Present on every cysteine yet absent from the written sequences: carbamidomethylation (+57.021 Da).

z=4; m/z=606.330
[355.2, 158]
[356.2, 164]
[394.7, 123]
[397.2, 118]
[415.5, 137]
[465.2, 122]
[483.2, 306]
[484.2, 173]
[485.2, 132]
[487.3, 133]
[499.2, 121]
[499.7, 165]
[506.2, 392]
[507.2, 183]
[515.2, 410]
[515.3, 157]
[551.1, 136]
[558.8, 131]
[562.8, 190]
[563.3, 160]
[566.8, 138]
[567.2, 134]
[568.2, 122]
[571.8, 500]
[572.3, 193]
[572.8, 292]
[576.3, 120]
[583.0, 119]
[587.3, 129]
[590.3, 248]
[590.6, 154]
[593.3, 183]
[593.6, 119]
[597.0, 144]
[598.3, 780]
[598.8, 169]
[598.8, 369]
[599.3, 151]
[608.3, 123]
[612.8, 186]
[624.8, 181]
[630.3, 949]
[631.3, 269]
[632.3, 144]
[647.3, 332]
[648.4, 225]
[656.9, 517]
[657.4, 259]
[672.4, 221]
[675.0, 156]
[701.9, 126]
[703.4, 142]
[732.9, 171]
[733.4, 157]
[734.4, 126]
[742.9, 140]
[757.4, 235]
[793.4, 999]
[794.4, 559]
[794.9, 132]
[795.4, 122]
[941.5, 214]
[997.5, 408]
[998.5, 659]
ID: ELKNGRLAM[Oxidation]IAVLGFYFQHAK (prob. 0.99)
Modifications: oxidation on M9; Calculated monoisotopic mass: 2421.2991 Da; Share of listed intensity explained: 38%; Backbone bonds with an ion: 8 of 20; Order not shown by the fragments: E1-M9, A11-V12, G14-F15, H19-K21
Matched peaks: y6 at 793.4, y5 at 630.3, b11-H2O++ or b16+++ at 598.3, y6 13C at 794.4, b12++ at 656.9, b10++ at 571.8, b9++ at 515.2, y8 at 997.5, y4 at 483.2, y5 13C at 631.3, y3 at 355.2

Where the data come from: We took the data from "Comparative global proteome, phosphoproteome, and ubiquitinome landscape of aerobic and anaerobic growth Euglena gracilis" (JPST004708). The analysed material came from Euglena gracilis. Experimental condition: strain: NIES-48; material: cells; treatment: anaerobic (sealed, dark, no shaking, 2 days); medium: nitrogen-free modified Cramer-Myers medium pH 3.5; extract: K-epsilon-GG ubiquitin remnant peptide enrichment; method: timsTOF HT, 60 min gradient, DDA. Protein cleavage by trypsin. Fragments were measured at unit resolution, so match them within 0.5 m/z.